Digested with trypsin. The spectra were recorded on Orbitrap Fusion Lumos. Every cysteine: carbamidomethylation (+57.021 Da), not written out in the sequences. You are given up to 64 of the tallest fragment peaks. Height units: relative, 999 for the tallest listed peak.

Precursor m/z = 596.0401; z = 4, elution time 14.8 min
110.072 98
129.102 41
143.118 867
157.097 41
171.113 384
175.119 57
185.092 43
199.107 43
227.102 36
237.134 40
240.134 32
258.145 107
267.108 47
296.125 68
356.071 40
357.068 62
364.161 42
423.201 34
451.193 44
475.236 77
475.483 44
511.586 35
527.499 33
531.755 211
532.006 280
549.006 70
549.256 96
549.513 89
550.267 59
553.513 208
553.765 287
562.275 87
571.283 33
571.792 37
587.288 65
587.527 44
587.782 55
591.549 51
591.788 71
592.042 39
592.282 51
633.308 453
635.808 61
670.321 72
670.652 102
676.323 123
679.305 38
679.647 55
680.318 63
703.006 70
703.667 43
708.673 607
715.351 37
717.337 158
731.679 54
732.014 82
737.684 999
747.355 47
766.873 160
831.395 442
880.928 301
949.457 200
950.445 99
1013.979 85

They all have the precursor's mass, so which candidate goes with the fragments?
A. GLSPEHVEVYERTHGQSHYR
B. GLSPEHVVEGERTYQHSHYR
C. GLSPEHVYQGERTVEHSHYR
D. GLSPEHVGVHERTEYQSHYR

The answer is A. Count of matched b and y ions: 18 for A, 14 for B, 13 for C and 14 for D.

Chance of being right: 0.99
Identified fragments: {"110.072": "immonium H", "143.118": "a2", "157.097": "SP-CO internal", "171.113": "b2", "175.119": "y1", "185.092": "SP internal", "199.107": "PE-CO internal", "227.102": "PE internal", "237.134": "HV internal", "240.134": "b3-H2O", "258.145": "b3", "267.108": "EH internal", "364.161": "PEH internal", "451.193": "SPEH internal", "511.586": "y12+++", "531.755": "y17++++", "532.006": "y17++++ 13C", "550.267": "YERT internal", "553.513": "y18++++", "553.765": "y18++++ 13C", "562.275": "y4", "571.283": "y9++", "591.788": "precursor-NH3++++", "592.042": "precursor-NH3++++ 13C", "633.308": "y15+++", "635.808": "y10++", "676.323": "y16+++", "708.673": "y17+++", "717.337": "y11++", "737.684": "y18+++", "747.355": "y6", "766.873": "y12++", "831.395": "y13++", "880.928": "y14++", "949.457": "y15++", "1013.979": "y16++"}